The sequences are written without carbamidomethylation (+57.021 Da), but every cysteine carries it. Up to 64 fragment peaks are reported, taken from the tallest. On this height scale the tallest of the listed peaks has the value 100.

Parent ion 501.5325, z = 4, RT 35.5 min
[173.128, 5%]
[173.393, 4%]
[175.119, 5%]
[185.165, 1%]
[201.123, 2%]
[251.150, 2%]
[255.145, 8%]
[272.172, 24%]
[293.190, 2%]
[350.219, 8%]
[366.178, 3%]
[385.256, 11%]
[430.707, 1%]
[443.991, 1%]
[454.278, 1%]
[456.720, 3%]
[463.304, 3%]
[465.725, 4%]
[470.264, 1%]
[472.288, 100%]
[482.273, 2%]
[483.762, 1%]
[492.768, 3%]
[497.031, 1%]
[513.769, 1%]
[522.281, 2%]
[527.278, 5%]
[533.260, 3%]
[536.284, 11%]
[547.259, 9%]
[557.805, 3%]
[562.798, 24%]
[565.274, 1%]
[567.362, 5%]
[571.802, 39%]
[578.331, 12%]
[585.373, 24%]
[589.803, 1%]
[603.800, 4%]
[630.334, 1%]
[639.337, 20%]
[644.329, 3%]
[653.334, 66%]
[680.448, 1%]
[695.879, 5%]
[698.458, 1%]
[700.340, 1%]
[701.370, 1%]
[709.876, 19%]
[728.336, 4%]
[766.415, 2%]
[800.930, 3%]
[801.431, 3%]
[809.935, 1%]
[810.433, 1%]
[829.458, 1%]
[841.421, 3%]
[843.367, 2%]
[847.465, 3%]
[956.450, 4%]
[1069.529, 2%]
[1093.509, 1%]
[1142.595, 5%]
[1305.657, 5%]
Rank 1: VLHLDPATHSAYLLSLPR
Est. probability: 99%
Other candidates: none
Formula: C92H147N25O25 | Precursor error: +0.4 ppm | Matched intensity: 83% | Taxon: Ferrimicrobium acidiphilum | Specificity: one end was not made by the enzyme | Order not shown by the fragments: V1-H3, P6-T8
Peak assignments:
173.128: int(LS-CO)
175.119: y1
185.165: a2
201.123: int(LS)
251.150: int(LH)
255.145: y2-NH3
272.172: y2
293.190: y5^2
350.219: b3
366.178: int(HLD)
385.256: y3
454.278: y4-H2O
463.304: b4
472.288: y4
483.762: b9-H2O^2
492.768: b9^2
497.031: precursor-H2O^4
527.278: b10-H2O^2
536.284: b10^2
562.798: b11-H2O^2
565.274: int(PATHSA)
567.362: y5-H2O
571.802: b11^2
578.331: b5
585.373: y5
644.329: b12-H2O^2
653.334: b12^2
680.448: y6-H2O
698.458: y6
709.876: b13^2
766.415: b14^2
800.930: b15-H2O^2
801.431: b15-H2O^2 M+1
809.935: b15^2
810.433: b15^2 M+1
829.458: b8-H2O
847.465: b8
1142.595: b11
1305.657: b12

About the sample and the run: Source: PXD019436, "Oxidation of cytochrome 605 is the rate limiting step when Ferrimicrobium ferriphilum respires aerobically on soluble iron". Biological source: Ferrimicrobium acidiphilum DSM 19497. Sample conditions: run type: fraction series; strain: DSM 19497; material: cells; fraction: basic reverse phase fraction 04. The peptides come from proteins digested with trypsin. Spectra were recorded on Orbitrap Fusion using HCD fragmentation.